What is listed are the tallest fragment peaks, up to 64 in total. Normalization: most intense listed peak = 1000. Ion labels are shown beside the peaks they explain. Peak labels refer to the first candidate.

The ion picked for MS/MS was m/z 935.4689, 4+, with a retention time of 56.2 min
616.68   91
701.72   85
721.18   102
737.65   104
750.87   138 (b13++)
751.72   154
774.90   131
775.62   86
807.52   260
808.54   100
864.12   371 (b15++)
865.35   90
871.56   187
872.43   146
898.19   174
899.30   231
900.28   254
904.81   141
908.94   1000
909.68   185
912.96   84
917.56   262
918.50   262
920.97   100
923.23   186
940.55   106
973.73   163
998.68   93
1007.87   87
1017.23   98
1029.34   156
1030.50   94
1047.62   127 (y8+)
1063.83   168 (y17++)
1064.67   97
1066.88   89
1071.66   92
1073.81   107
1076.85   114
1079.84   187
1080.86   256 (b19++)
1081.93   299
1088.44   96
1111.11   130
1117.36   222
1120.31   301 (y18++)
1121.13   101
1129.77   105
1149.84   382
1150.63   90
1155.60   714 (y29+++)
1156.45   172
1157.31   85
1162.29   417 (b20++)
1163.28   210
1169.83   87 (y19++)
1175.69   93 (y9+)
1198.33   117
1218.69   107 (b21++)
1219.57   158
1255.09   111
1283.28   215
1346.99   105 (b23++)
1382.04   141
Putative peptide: FKDLGEEHFKGLVLIAFSQYLQQC[Carbamidomethyl]PFDEH[Oxidation]VK (prob. 0.35); FKDLGEEHFKGLVLIAFSQYLQQC[Carbamidomethyl]P[Oxidation]FDEHVK (prob. 0.35); anything else (prob. 0.30)
The site of the modification is ambiguous.

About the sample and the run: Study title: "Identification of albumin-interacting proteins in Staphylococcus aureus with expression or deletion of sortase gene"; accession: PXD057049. The origin of the sample is Staphylococcus aureus. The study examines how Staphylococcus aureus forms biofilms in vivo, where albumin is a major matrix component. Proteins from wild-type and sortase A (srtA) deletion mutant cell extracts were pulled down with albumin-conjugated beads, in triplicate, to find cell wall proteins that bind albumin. Recorded for this sample: genotype: wild type; treatment: albumin bait; extract: albumin pull-down. Protease: trypsin. Mass spectrometer: LTQ Orbitrap Elite. Fragmentation method: CID. Low-resolution MS/MS; allow 0.5 m/z on fragment masses.